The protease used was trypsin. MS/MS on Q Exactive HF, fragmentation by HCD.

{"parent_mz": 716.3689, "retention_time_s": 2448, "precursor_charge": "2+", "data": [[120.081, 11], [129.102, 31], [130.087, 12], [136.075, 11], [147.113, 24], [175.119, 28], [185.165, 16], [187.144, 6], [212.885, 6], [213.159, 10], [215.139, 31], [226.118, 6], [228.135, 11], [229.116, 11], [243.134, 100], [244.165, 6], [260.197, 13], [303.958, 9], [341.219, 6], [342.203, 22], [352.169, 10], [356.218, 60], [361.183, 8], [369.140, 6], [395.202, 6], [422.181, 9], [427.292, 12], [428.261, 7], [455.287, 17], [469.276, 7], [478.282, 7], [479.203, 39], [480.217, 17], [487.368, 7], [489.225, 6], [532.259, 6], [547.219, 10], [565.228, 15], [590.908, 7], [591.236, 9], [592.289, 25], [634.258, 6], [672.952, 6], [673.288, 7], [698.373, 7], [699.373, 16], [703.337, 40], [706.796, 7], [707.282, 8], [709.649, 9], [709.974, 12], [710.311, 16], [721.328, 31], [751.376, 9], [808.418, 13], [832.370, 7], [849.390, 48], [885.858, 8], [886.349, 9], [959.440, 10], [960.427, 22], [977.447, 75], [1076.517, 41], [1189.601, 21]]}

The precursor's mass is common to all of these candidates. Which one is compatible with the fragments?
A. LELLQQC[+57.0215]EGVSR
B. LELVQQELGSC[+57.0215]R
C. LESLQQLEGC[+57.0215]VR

Candidate B.

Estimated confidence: 99%
Peak labels:
243.134,b2
977.447,y8
356.218,b3
849.390,y7
1076.517,y9
479.203,y4
215.139,a2
721.328,y6
175.119,y1
592.289,y5
960.427,y8-NH3
342.203,int. ELV
1189.601,y10
455.287,b4
480.217,y8-H2O++
185.165,int. LV-CO
427.292,a4
228.135,int. VQ
959.440,y8-H2O
213.159,int. LV
422.181,y3
832.370,y7-NH3
469.276,int. LVQQ
341.219,int. LVQ
489.225,y8++